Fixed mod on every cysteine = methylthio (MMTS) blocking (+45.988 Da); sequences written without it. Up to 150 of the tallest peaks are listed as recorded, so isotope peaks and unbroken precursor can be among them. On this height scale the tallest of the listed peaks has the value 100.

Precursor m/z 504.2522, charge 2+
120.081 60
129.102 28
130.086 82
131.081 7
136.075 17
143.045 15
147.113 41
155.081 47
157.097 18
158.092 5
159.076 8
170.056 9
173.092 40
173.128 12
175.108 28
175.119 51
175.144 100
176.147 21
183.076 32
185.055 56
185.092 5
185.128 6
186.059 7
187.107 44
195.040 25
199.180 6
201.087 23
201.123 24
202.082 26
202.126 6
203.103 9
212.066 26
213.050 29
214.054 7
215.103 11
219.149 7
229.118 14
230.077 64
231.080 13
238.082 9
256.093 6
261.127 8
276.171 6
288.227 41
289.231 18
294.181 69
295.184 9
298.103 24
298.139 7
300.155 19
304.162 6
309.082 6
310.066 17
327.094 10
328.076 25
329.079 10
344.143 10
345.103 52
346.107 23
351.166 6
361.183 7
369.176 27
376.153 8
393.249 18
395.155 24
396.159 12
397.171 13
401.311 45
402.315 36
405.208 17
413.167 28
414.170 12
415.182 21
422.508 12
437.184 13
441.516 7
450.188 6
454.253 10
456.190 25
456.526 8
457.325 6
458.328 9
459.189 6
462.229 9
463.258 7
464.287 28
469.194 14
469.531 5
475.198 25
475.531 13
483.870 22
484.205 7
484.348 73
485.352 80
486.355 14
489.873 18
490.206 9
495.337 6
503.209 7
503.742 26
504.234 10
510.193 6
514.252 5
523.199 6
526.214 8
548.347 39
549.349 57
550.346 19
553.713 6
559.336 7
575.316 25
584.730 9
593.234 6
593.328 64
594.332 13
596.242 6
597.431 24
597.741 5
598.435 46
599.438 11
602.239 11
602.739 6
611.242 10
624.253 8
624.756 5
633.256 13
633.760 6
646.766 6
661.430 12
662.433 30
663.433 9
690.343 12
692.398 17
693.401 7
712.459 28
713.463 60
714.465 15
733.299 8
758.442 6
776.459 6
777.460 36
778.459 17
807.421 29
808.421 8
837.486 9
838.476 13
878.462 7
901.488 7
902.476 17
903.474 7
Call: EADVEAVFK
Conf.: 90%
Modified residues: none; Molecular formula: C45H70N10O16; Calculated monoisotopic mass: 1006.4971 Da; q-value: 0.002; Measured neutral mass: 1006.490 Da; Order taken from the database: none
Fragment annotation: imm(F) 120.081 | y1-H2O 129.102 | y1-NH3 130.086 | y1 147.113 | a2 173.092 | b2-H2O 183.076 | b2 201.087 | y2-H2O 276.171 | y2 294.181 | y2 M+1 295.184 | b3-H2O 298.103 | int VEA 300.155 | int DVE 344.143 | y3 393.249 | b4-H2O 397.171 | b4 415.182 | y4 464.287 | b5-H2O 526.214 | y5-H2O 575.316 | y5 593.328 | y5 M+1 594.332 | y6 692.398 | y6 M+1 693.401 | y7 807.421 | y7 M+1 808.421 | y8 878.462

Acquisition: Biological source: Marchantia polymorpha. The digestion used trypsin. Tandem mass spectra were obtained on Orbitrap Exploris 480 by means of HCD fragmentation.